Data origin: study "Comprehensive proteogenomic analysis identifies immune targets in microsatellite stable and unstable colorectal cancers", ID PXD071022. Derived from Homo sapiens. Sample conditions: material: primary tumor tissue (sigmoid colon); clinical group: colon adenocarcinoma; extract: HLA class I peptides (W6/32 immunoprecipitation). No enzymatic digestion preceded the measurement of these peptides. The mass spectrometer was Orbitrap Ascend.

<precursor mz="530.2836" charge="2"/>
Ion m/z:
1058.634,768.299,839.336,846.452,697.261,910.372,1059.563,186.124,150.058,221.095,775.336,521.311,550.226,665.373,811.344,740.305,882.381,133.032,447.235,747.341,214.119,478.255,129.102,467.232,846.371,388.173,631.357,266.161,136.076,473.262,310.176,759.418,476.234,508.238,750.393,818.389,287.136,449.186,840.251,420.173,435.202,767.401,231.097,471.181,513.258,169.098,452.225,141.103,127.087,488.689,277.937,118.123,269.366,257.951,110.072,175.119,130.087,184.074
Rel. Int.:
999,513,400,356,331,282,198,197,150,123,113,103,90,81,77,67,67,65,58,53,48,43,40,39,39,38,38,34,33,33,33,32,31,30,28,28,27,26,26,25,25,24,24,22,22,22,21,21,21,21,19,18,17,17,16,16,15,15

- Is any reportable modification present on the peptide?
  No, nothing to report.

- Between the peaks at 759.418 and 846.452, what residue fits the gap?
  Delta = 87.034; match: serine (S) (residue mass 87.032).

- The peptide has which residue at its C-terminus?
  Tyrosine, symbol Y.

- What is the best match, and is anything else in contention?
  NVSQAIHKY
Assignment confidence: 0.99

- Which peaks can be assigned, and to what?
  110.072: Imm-H, 136.076: Imm-Y, 186.124: a(2), 214.119: b(2), 310.176: y(2), 447.235: y(3), 473.262: y(8)++, 631.357: y(5), 750.393: b(7), 759.418: y(6), 846.452: y(7), 1059.563: prec
Likely co-fragmented peptide: RYDDM[+15.9949]AAAM, charge 2, m/z 530.22; its peaks: 150.058: y(1), 221.095: y(2), 435.202: b(3), 550.226: b(4), 697.261: b(5), 768.299: b(6), 839.336: b(7), 910.372: b(8)